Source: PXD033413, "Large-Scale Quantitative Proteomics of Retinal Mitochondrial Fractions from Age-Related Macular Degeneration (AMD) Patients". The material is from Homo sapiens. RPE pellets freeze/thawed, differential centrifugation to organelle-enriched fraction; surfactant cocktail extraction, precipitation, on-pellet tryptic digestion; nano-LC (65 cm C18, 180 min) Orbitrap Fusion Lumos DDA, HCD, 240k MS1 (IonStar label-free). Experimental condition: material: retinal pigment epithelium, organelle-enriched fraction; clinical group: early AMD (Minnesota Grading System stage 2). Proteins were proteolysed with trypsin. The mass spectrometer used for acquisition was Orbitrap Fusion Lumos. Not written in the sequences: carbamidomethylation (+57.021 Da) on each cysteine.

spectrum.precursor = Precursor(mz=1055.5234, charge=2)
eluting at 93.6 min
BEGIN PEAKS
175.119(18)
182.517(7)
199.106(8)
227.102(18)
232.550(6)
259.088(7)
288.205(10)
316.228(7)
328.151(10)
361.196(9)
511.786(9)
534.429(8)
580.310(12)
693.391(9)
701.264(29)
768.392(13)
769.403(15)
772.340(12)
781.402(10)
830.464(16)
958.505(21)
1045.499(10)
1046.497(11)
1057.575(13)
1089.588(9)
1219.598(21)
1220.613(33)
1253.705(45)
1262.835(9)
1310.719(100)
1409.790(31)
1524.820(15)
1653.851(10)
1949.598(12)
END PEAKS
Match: PETEEDVGPVVQHIYELR (99%)
Modified residues: none
Formula: C93H144N24O32
Theoretical neutral mass: 2109.0378 Da
Explained intensity: 64%
Bonds covered: 14 of 17
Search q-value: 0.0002
Source protein: Integrin alpha-V (ITGAV, P06756)
Residues: 796-813
Species: Homo sapiens
Precursor neutral mass: 2109.032 Da
Residues whose order the peaks leave open: P1-E2, P9-V10, Y15-E16
Fragment assignments:
mz,ion
175.119,y1
199.106,a2
227.102,b2
288.205,y2
328.151,b3
580.310,y4
693.391,y5
701.264,b6
830.464,y6
958.505,y7
1057.575,y8
1253.705,y10
1310.719,y11
1409.790,y12
1524.820,y13
1653.851,y14